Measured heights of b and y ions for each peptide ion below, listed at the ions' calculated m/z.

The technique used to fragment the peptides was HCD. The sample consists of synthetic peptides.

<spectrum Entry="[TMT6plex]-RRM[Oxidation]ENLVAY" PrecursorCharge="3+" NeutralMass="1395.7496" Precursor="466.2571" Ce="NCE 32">
<peak_list>
<p mz="182.08" intensity="100" ann="y1"/>
<p mz="253.12" intensity="32" ann="y2"/>
<p mz="271.69" intensity="1" ann="b2(2+)"/>
<p mz="345.21" intensity="1" ann="b3(2+)"/>
<p mz="409.73" intensity="6" ann="b4(2+)"/>
<p mz="466.75" intensity="45" ann="b5(2+)"/>
<p mz="523.29" intensity="100" ann="b6(2+)"/>
<p mz="572.83" intensity="86" ann="b7(2+)"/>
<p mz="608.35" intensity="50" ann="b8(2+)"/>
</peak_list>
</spectrum>

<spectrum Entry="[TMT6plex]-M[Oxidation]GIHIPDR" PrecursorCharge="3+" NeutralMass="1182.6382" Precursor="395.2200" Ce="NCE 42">
<peak_list>
<p mz="175.12" intensity="100" ann="y1"/>
<p mz="194.10" intensity="2" ann="y3(2+)"/>
<p mz="290.15" intensity="8" ann="y2"/>
<p mz="319.17" intensity="3" ann="y5(2+)"/>
<p mz="377.21" intensity="8" ann="b1"/>
<p mz="387.20" intensity="61" ann="y3"/>
<p mz="434.23" intensity="20" ann="b2"/>
<p mz="500.28" intensity="11" ann="y4"/>
<p mz="547.31" intensity="11" ann="b3"/>
<p mz="637.34" intensity="2" ann="y5"/>
</peak_list>
</spectrum>

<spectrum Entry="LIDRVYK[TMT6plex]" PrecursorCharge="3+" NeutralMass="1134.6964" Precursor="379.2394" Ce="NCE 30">
<peak_list>
<p mz="227.18" intensity="1" ann="b2"/>
<p mz="376.28" intensity="20" ann="y1"/>
<p mz="397.76" intensity="43" ann="y4(2+)"/>
<p mz="455.27" intensity="92" ann="y5(2+)"/>
<p mz="498.30" intensity="2" ann="b4"/>
<p mz="511.81" intensity="100" ann="y6(2+)"/>
<p mz="539.34" intensity="17" ann="y2"/>
<p mz="638.41" intensity="10" ann="y3"/>
</peak_list>
</spectrum>

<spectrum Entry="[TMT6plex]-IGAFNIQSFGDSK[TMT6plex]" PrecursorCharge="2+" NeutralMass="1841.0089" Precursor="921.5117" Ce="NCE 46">
<peak_list>
<p mz="343.25" intensity="63" ann="b1"/>
<p mz="376.28" intensity="25" ann="y1"/>
<p mz="400.28" intensity="100" ann="b2"/>
<p mz="463.31" intensity="78" ann="y2"/>
<p mz="471.31" intensity="91" ann="b3"/>
<p mz="578.33" intensity="6" ann="y3"/>
<p mz="618.38" intensity="38" ann="b4"/>
<p mz="635.36" intensity="12" ann="y4"/>
<p mz="732.42" intensity="64" ann="b5"/>
<p mz="782.42" intensity="7" ann="y5"/>
<p mz="845.51" intensity="8" ann="b6"/>
<p mz="869.46" intensity="7" ann="y6"/>
<p mz="973.57" intensity="4" ann="b7"/>
<p mz="997.52" intensity="2" ann="y7"/>
<p mz="1110.60" intensity="1" ann="y8"/>
</peak_list>
</spectrum>

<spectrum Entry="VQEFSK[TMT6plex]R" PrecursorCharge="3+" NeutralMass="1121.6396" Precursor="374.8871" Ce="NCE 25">
<peak_list>
<p mz="175.12" intensity="8" ann="y1"/>
<p mz="228.13" intensity="7" ann="b2"/>
<p mz="266.69" intensity="1" ann="y2(2+)"/>
<p mz="310.21" intensity="5" ann="y3(2+)"/>
<p mz="357.18" intensity="1" ann="b3"/>
<p mz="383.74" intensity="19" ann="y4(2+)"/>
<p mz="448.26" intensity="90" ann="y5(2+)"/>
<p mz="512.29" intensity="100" ann="y6(2+)"/>
</peak_list>
</spectrum>

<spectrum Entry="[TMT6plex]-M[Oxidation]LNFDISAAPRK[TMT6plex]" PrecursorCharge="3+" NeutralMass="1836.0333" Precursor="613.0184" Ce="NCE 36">
<peak_list>
<p mz="315.22" intensity="6" ann="y3(2+)"/>
<p mz="350.74" intensity="4" ann="y4(2+)"/>
<p mz="376.28" intensity="14" ann="y1"/>
<p mz="377.21" intensity="6" ann="b1"/>
<p mz="386.26" intensity="5" ann="y5(2+)"/>
<p mz="429.77" intensity="4" ann="y6(2+)"/>
<p mz="486.31" intensity="100" ann="y7(2+)"/>
<p mz="490.29" intensity="2" ann="b2"/>
<p mz="543.83" intensity="4" ann="y8(2+)"/>
<p mz="604.33" intensity="7" ann="b3"/>
<p mz="617.36" intensity="6" ann="y9(2+)"/>
<p mz="629.43" intensity="4" ann="y3"/>
<p mz="674.38" intensity="15" ann="y10(2+)"/>
<p mz="700.47" intensity="3" ann="y4"/>
<p mz="730.92" intensity="18" ann="y11(2+)"/>
<p mz="751.40" intensity="2" ann="b4"/>
<p mz="771.50" intensity="3" ann="y5"/>
<p mz="858.54" intensity="11" ann="y6"/>
<p mz="866.43" intensity="16" ann="b5"/>
<p mz="971.62" intensity="6" ann="y7"/>
<p mz="979.51" intensity="1" ann="b6"/>
<p mz="1066.54" intensity="1" ann="b7"/>
<p mz="1086.65" intensity="6" ann="y8"/>
<p mz="1233.72" intensity="4" ann="y9"/>
<p mz="1347.76" intensity="2" ann="y10"/>
<p mz="1460.84" intensity="6" ann="y11"/>
</peak_list>
</spectrum>

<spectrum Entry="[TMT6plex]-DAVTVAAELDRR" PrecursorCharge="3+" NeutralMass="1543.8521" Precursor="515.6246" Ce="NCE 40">
<peak_list>
<p mz="166.11" intensity="100" ann="y2(2+)"/>
<p mz="175.12" intensity="66" ann="y1"/>
<p mz="223.63" intensity="3" ann="y3(2+)"/>
<p mz="280.17" intensity="13" ann="y4(2+)"/>
<p mz="331.22" intensity="23" ann="y2"/>
<p mz="344.69" intensity="3" ann="y5(2+)"/>
<p mz="345.20" intensity="3" ann="b1"/>
<p mz="380.21" intensity="4" ann="y6(2+)"/>
<p mz="415.73" intensity="8" ann="y7(2+)"/>
<p mz="416.23" intensity="57" ann="b2"/>
<p mz="446.25" intensity="3" ann="y3"/>
<p mz="465.26" intensity="6" ann="y8(2+)"/>
<p mz="515.30" intensity="60" ann="b3"/>
<p mz="559.33" intensity="3" ann="y4"/>
<p mz="565.32" intensity="13" ann="y10(2+)"/>
<p mz="616.35" intensity="70" ann="b4"/>
<p mz="685.88" intensity="5" ann="b11(2+)"/>
<p mz="688.37" intensity="3" ann="y5"/>
<p mz="715.42" intensity="24" ann="b5"/>
<p mz="759.41" intensity="3" ann="y6"/>
<p mz="786.46" intensity="14" ann="b6"/>
<p mz="830.45" intensity="4" ann="y7"/>
<p mz="857.49" intensity="7" ann="b7"/>
<p mz="929.52" intensity="2" ann="y8"/>
<p mz="986.54" intensity="3" ann="b8"/>
<p mz="1030.56" intensity="1" ann="y9"/>
<p mz="1214.65" intensity="5" ann="b10"/>
</peak_list>
</spectrum>